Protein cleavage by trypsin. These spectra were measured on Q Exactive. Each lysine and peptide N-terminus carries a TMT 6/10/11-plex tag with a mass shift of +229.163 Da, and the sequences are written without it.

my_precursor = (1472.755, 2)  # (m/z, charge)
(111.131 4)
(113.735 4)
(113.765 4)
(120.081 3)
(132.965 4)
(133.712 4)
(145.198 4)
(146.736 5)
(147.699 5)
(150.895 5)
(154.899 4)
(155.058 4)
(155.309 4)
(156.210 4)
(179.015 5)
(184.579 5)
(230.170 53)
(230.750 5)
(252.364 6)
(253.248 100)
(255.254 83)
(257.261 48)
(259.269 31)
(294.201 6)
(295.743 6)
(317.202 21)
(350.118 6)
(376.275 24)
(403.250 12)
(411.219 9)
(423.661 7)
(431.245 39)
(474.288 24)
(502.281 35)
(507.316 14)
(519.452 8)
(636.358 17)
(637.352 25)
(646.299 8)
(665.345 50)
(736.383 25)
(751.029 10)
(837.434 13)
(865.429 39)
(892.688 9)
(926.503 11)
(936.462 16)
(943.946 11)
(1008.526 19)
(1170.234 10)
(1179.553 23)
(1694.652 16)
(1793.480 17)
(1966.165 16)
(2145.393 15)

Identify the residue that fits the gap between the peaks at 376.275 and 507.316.
For a gap of 131.041, the match is methionine (M), with residue mass 131.040.

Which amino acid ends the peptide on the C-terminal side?
Residue: lysine (K).

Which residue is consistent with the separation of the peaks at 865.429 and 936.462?
For a gap of 71.033, the match is alanine (A), with residue mass 71.037.

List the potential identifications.
SNAYAEAGADVVFIDALGSVEEMK
Probability correct: 99%
Lower-ranked matches: none

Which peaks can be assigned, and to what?
376.275  y(1)+
507.316  y(2)+
636.358  y(3)+
1008.526  y(7)+
317.202  b(1)+
431.245  b(2)+
502.281  b(3)+
665.345  b(4)+
736.383  b(5)+
865.429  b(6)+
936.462  b(7)+
1179.553  b(10)+
403.250  a(2)+
474.288  a(3)+
637.352  a(4)+
837.434  a(6)+
120.081  imm(F)
230.170  cleaved tag

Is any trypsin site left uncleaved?
The peptide contains none.

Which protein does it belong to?
Isocitrate lyase (KIW84_036285, A0A9D4Y472, Pisum sativum), residues 182 to 205.

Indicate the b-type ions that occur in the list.
b1, b2, b3, b4, b5, b6, b7 and b10.